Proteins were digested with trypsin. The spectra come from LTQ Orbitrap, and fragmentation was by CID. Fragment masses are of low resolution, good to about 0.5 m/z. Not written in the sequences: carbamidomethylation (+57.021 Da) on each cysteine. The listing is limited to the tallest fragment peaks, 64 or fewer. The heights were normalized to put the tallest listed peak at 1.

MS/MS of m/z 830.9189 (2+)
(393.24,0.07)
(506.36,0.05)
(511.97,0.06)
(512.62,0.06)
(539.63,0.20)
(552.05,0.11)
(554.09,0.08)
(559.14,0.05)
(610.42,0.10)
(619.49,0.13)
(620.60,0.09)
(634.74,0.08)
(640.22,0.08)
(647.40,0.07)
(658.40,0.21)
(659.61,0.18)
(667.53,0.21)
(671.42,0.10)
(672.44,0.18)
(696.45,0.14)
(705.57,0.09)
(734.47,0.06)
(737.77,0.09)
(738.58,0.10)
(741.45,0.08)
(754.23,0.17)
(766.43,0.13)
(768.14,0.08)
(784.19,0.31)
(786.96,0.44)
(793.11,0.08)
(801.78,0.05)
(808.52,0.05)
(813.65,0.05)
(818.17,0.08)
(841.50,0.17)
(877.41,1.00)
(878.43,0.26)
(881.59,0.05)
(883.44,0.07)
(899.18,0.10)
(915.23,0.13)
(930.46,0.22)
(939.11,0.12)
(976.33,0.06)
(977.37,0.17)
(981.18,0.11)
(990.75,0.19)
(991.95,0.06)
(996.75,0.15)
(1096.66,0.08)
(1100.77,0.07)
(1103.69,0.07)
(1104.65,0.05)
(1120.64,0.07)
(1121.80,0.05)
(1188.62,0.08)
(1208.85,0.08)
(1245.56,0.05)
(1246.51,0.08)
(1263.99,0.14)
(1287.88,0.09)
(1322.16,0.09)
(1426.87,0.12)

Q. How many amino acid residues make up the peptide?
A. It contains 15 residues.

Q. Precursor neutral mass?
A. 1659.823 Da, from (m/z − 1.00728) × 2.

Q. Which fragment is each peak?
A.
610.42  y6
667.53  y7
877.41  y9
990.75  y10
1103.69  y11
1263.99  y12
1426.87  y13
671.42  b5
784.19  b6
881.59  b7
506.36  y5-NH3
766.43  b6-H2O
1120.64  b10-H2O
878.43  y9 iso1
1104.65  y11 iso1
1121.80  b10-H2O iso1

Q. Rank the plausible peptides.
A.
  FSYCLLPLGSTSTSK, probability 99%

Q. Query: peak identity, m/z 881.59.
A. Peak at m/z 881.59, assigned b7: the first 7 residues (FSYCLLP), charge 1+.

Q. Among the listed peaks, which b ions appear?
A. b5, b6 and b7.